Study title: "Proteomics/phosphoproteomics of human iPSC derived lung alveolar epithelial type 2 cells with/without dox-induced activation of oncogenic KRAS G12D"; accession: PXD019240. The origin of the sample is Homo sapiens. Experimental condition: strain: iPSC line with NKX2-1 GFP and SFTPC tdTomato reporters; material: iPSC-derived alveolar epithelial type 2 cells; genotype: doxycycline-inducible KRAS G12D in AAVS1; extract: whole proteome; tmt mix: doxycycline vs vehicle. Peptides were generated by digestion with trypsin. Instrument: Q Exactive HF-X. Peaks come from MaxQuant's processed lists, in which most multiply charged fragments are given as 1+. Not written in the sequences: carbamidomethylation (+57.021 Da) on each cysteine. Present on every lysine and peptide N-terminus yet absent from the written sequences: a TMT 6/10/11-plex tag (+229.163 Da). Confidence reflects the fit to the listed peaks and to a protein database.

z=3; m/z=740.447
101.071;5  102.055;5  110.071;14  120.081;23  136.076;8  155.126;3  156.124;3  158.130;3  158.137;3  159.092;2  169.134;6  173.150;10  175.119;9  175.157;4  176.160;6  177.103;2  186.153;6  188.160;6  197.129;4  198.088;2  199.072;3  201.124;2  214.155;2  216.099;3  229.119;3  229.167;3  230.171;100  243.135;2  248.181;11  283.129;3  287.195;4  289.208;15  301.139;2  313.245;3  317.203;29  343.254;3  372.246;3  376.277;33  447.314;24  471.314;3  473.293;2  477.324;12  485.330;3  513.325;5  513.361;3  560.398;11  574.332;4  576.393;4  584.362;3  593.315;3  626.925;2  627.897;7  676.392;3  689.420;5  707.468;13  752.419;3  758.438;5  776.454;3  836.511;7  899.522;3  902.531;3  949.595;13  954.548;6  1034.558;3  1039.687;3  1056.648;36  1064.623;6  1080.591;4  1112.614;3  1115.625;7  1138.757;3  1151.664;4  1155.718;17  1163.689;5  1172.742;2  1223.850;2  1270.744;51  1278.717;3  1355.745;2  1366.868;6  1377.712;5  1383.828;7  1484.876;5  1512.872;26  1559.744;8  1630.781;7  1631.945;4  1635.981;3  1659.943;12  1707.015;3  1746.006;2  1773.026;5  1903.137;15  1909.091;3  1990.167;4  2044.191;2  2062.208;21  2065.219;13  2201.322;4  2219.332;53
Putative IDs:
1) SPVAKDVDLEFLAK - 99%
Chemical formula: C94[13C]12H174N19[15N]3O28 | Calculated monoisotopic mass: 2218.3182 Da | Explained intensity: 65% | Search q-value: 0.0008 | Source protein: Transitional endoplasmic reticulum ATPase (VCP, P55072) | Protein positions: 664-677 | Residues the ladder does not order: P2-V3
Peak identities: immonium E = 102.055 | immonium F = 120.081 | internal PV-CO = 169.134 | internal PV = 197.129 | internal DL-CO = 201.124 | internal DL = 229.119 | tag ion = 230.171 | internal LE = 243.135 | a1 = 289.208 | b1 = 317.203 | y1 = 376.277 | y2 = 447.314 | b5^2+ = 471.314 | internal KD = 473.293 | a3 = 485.330 | b3 = 513.325 | y3 = 560.398 | b4 = 584.362 | y4 = 707.468 | y5 = 836.511 | y6 = 949.595 | b6 = 1056.648 | y7 = 1064.623 | b7 = 1155.718 | y8 = 1163.689 | b8 = 1270.744 | y9 = 1278.717 | b9 = 1383.828 | a10 = 1484.876 | b10 = 1512.872 | a11 = 1631.945 | y10 = 1635.981 | b11 = 1659.943 | y11 = 1707.015 | b12 = 1773.026 | y13 = 1903.137 | parent = 2219.332